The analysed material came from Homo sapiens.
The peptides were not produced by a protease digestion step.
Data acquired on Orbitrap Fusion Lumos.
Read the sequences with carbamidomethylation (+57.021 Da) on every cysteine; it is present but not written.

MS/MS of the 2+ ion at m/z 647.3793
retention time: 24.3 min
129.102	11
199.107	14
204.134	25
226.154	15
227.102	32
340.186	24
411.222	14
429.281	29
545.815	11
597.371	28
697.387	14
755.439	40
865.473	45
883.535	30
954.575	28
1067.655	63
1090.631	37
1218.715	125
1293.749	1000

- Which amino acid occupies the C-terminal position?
  Glycine, i.e. G.

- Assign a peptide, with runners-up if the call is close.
  PELAKSAPAPKKG
Certainty: 0.99

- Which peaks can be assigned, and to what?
  precursor 1293.749, b12 1218.715, y11 1067.655, b9 865.473, y8 755.439, b11 1090.631, b2 227.102, y9 883.535, y4 429.281, y10 954.575, y6 597.371, y2 204.134, b3 340.186, b4 411.222, b7 697.387, a2 199.107, b11²⁺ 545.815

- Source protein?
  Histone H2B type 1-L (H2BC13, Q99880), residues 2 to 14.

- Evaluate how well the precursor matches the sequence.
  A theoretical m/z of 647.3799 puts the error at -0.9 ppm.